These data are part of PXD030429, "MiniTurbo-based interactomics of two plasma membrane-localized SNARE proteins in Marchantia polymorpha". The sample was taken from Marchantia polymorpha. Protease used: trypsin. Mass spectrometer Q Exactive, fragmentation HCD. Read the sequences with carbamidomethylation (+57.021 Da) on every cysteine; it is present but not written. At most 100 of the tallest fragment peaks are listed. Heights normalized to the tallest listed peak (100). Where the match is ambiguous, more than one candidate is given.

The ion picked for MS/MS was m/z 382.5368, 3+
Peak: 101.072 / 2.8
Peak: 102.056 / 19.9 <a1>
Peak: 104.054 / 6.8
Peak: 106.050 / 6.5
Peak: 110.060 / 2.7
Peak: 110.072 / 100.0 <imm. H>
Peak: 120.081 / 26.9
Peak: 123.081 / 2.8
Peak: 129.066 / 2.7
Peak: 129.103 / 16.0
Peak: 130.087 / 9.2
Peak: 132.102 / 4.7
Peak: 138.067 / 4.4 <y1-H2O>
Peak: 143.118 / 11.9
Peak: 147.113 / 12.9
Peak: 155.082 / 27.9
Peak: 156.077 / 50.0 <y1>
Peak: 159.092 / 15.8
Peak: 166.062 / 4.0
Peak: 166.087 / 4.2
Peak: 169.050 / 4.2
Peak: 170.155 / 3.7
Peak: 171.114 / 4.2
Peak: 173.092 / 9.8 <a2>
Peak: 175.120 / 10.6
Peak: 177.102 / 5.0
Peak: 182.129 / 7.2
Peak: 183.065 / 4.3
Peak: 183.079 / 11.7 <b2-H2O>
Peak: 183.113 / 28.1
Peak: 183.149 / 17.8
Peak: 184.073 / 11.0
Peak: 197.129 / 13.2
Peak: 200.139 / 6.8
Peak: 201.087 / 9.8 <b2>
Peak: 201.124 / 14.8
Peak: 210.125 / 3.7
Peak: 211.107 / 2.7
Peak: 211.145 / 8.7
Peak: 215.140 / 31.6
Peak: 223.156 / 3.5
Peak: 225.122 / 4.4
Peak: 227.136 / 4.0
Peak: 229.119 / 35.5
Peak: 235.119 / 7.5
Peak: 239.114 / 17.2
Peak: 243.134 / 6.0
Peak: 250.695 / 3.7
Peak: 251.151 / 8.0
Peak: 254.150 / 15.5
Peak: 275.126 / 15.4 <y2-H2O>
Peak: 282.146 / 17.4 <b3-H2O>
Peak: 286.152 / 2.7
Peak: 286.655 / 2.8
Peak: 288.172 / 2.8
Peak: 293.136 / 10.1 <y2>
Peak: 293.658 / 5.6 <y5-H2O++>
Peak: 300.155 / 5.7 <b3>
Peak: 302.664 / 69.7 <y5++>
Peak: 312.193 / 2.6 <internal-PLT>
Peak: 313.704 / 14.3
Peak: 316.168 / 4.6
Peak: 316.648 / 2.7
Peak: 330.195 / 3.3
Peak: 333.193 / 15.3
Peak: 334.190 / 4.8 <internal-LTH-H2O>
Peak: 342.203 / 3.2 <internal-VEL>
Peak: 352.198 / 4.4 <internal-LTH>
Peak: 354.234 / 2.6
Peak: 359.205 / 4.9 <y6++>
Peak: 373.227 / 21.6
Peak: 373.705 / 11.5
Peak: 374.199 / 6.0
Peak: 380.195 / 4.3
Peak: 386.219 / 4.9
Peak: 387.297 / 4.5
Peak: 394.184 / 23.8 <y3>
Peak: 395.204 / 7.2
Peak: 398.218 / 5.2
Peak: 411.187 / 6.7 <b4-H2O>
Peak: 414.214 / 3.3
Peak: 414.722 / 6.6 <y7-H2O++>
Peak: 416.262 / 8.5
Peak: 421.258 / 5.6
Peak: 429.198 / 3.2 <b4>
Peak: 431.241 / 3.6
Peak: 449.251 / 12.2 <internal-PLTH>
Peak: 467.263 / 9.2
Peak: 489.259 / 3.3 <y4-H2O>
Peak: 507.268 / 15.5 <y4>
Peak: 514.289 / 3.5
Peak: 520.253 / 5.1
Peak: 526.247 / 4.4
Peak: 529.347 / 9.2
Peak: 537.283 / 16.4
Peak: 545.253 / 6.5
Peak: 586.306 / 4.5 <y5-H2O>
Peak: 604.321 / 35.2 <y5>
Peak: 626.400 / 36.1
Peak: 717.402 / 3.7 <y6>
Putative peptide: EAVELPLTHH [99%]
Modifications: none | Calculated monoisotopic mass: 1144.5877 Da | Explained intensity: 41% | Bonds covered: 8 of 9 | Source protein: 26S proteasome regulatory subunit 6B homolog (AXG93_3310s1180, A0A176W110) | Location: 176-185 | Species: Marchantia polymorpha | Residues the ladder does not order: E1-A2